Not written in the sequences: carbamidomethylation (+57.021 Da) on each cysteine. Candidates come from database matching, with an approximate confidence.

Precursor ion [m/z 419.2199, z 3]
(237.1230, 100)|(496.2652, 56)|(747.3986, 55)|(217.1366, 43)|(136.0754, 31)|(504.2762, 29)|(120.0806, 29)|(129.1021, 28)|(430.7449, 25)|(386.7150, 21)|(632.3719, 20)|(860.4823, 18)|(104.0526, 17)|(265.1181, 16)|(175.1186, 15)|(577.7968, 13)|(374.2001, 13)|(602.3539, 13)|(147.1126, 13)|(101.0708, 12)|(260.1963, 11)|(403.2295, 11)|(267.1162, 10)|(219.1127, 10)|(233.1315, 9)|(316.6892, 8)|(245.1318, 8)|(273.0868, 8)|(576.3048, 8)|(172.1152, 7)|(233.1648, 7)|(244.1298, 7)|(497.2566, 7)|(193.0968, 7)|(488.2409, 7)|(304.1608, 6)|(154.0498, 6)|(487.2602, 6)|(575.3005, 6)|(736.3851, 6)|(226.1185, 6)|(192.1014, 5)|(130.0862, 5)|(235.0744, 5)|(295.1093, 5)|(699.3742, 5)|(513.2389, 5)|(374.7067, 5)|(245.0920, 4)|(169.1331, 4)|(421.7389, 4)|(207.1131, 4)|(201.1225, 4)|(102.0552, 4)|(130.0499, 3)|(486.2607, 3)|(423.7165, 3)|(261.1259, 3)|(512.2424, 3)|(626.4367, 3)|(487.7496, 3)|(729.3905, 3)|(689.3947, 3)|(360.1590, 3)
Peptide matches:
#1 TYMIDKTVER: strong, 90%
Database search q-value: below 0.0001; Neutral mass: 1254.638 Da; Order not fixed by the main ion series: none
Fragment annotation:
(237.1230, 100) a2|(496.2652, 56) y8^2|(747.3986, 55) y6|(217.1366, 43) int. MI-28|(136.0754, 31) immonium Y|(504.2762, 29) y4|(120.0806, 29) unassigned|(129.1021, 28) unassigned|(430.7449, 25) y7^2|(386.7150, 21) unassigned|(632.3719, 20) y5|(860.4823, 18) y7|(104.0526, 17) immonium M|(265.1181, 16) b2|(175.1186, 15) y1|(577.7968, 13) y9^2|(374.2001, 13) y6^2|(602.3539, 13) unassigned|(147.1126, 13) unassigned|(101.0708, 12) unassigned|(260.1963, 11) unassigned|(403.2295, 11) y3|(267.1162, 10) int. YM-28|(219.1127, 10) unassigned|(233.1315, 9) unassigned|(316.6892, 8) y5^2|(245.1318, 8) int. MI|(273.0868, 8) unassigned|(576.3048, 8) unassigned|(172.1152, 7) unassigned|(233.1648, 7) unassigned|(244.1298, 7) y4-17^2|(497.2566, 7) unassigned|(193.0968, 7) unassigned|(488.2409, 7) unassigned|(304.1608, 6) y2|(154.0498, 6) unassigned|(487.2602, 6) unassigned|(575.3005, 6) unassigned|(736.3851, 6) unassigned|(226.1185, 6) unassigned|(192.1014, 5) unassigned|(130.0862, 5) unassigned|(235.0744, 5) unassigned|(295.1093, 5) int. YM|(699.3742, 5) unassigned|(513.2389, 5) unassigned|(374.7067, 5) unassigned|(245.0920, 4) unassigned|(169.1331, 4) unassigned|(421.7389, 4) y7-18^2|(207.1131, 4) unassigned|(201.1225, 4) int. TV|(102.0552, 4) immonium E|(130.0499, 3) unassigned|(486.2607, 3) unassigned|(423.7165, 3) unassigned|(261.1259, 3) unassigned|(512.2424, 3) unassigned|(626.4367, 3) unassigned|(487.7496, 3) y8-17^2|(729.3905, 3) y6-18|(689.3947, 3) unassigned|(360.1590, 3) int. MID

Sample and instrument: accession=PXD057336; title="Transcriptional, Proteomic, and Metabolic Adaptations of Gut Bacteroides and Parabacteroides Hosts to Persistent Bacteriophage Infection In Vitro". Cleaved with trypsin. Mass spectrometer Orbitrap Exploris 480, fragmentation HCD.